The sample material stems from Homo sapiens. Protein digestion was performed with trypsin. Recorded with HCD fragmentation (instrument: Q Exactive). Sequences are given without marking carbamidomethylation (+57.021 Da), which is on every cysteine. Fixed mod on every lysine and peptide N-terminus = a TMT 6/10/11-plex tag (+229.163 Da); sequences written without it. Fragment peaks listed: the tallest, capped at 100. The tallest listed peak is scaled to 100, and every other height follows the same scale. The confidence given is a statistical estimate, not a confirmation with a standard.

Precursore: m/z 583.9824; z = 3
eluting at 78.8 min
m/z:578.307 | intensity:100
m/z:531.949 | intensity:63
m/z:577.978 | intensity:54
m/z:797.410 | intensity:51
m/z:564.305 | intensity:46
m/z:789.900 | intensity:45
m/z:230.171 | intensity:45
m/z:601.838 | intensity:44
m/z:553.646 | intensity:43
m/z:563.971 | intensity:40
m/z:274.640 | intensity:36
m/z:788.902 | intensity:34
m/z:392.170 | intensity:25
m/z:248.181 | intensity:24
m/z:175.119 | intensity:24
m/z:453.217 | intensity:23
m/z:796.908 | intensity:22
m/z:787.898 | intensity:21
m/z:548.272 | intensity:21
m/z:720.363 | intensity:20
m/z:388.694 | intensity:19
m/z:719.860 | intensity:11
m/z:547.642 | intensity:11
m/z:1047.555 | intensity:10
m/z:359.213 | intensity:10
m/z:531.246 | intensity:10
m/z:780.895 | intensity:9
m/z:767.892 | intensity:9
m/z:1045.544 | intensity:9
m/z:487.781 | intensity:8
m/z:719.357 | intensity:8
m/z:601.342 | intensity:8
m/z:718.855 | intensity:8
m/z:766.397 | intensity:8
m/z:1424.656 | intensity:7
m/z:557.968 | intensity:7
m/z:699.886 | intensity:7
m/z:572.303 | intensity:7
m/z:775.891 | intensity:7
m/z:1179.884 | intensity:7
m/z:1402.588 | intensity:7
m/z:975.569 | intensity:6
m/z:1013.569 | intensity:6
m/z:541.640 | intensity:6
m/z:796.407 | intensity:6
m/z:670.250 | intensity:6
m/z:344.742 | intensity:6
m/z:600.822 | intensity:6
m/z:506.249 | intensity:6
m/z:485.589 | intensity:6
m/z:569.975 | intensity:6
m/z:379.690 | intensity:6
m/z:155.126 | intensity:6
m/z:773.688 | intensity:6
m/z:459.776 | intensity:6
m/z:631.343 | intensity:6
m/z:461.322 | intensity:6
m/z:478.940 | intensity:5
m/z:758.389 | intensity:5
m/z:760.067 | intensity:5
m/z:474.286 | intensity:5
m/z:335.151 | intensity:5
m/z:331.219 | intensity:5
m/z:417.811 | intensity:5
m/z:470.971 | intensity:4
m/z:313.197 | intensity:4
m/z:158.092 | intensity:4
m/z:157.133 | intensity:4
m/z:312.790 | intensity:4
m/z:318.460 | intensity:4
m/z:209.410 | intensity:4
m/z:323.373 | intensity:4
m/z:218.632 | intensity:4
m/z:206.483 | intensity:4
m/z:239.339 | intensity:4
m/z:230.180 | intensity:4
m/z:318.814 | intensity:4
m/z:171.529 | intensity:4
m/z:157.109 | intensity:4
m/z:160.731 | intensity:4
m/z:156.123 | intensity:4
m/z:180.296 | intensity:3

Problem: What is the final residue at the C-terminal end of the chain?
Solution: It is arginine (R).

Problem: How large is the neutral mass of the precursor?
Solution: 1748.925 Da, which is the difference m/z − 1.00728 multiplied by 3.

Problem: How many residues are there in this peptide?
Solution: Peptide length = 10 residues.

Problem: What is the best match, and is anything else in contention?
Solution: EKEELDRGCR
Confidence: secure, 99%

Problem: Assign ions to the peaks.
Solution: 578.307 (precursor-NH3(3+)), 577.978 (precursor-H2O(3+)), 230.171 (tag ion), 601.838 (b6(2+)), 274.640 (y4(2+)), 392.170 (y3), 175.119 (y1), 453.217 (y7(2+)), 548.272 (y4), 388.694 (y6(2+)), 359.213 (b1), 531.246 (y4-NH3), 487.781 (b4(2+)), 699.886 (b8-NH3(2+)), 379.690 (y6-H2O(2+)), 335.151 (y2), 331.219 (a1), 158.092 (y1-NH3), 157.109 (y1-H2O)

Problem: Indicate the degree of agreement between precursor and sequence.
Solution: m/z (calc) = 583.9821; error = +0.5 ppm.

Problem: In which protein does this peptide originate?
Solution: Hsp90 co-chaperone Cdc37 (CDC37, Q16543), residues 46 to 55.

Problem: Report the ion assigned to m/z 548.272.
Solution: Assignment for m/z 548.272: y4, i.e. the last 4 residues (RGCR), charge 1+.

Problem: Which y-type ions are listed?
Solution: y1, y2, y3, y4, y6 and y7.